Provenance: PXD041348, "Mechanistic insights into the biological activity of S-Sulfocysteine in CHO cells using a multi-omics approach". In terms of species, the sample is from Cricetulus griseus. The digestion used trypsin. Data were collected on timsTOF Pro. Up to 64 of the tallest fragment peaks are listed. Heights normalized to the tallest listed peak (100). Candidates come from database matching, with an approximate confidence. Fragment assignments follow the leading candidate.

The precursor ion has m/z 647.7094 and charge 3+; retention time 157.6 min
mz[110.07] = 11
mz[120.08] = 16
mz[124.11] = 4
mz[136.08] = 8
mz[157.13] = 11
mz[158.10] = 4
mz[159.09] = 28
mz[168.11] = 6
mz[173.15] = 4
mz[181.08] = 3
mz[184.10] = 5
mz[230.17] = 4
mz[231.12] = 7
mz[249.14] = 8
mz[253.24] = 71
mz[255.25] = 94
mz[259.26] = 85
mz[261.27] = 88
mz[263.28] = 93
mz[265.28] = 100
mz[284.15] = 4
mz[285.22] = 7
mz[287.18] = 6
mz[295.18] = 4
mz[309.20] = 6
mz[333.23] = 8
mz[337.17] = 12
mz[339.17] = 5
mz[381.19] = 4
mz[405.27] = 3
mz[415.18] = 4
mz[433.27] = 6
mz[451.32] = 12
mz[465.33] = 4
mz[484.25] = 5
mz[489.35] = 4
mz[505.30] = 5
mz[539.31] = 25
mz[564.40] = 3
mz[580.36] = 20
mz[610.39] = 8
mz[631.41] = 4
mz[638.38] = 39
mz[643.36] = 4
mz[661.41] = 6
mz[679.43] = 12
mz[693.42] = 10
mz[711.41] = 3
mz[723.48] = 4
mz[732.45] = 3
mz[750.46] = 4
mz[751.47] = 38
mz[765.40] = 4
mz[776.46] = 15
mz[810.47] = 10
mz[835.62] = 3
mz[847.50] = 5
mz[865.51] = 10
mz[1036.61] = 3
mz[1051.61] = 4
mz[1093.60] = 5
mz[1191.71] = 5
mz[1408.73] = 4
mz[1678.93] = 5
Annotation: 451.32: y1, 580.36: y2, 679.43: y3, 810.47: y4, 1093.60: y6, 539.31: b2, 638.38: b3, 751.47: b4, 643.36: y8-H2O++, 610.39: a3, 723.48: a4, 415.18: internal PWM, 120.08: imm(F), 159.09: imm(W)
Match: [+304.2071]-SFVLPPWMVEK[+304.2071]
Conf.: very high
Next best: n/a
Mods: a TMTpro tag on the N-terminus and a TMTpro tag on K11 | Molecular formula: C81[13C]14H147N15[15N]4O21S | Mass error: -1.4 ppm | Share of listed intensity explained: 22% | Bonds covered: 8 of 10 | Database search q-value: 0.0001